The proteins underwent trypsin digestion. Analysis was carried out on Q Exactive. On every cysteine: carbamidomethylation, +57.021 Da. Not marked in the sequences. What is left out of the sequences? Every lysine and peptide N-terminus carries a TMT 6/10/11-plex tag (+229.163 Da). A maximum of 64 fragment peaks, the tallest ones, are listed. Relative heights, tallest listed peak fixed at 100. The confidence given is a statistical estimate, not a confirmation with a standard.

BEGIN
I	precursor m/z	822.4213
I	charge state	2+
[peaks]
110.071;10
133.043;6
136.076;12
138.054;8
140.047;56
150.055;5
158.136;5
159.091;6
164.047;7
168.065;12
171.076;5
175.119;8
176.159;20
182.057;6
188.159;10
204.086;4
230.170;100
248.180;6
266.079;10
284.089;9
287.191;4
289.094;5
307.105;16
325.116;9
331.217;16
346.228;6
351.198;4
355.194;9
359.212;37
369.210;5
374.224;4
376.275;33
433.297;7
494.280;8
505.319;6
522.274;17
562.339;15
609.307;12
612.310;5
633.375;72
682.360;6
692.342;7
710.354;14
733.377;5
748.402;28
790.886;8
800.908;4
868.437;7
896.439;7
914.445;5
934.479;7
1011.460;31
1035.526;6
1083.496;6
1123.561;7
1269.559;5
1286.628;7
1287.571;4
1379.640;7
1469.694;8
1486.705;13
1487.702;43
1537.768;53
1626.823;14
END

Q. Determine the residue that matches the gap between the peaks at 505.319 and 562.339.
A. Difference 57.020, in line with glycine (G) (residue mass 57.021).

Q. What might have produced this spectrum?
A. EYSTWN[Deamidated]AGEK (0.99)

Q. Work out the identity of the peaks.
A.
230.17: cleaved tag
633.38: y4
359.21: b1
376.28: y1
1011.46: b6
748.40: y5
522.27: b2
331.22: a1
562.34: y3
710.35: b4
609.31: b3
136.08: Y immonium
494.28: a2
896.44: b5
868.44: a5
934.48: y6
692.34: b4-H2O
682.36: a4
159.09: W immonium
1035.53: y7
505.32: y2

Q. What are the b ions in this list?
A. b1, b2, b3, b4, b5 and b6.

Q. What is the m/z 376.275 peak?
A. The ion observed at m/z 376.275 is y1. It represents the last residue (K), charge 1+.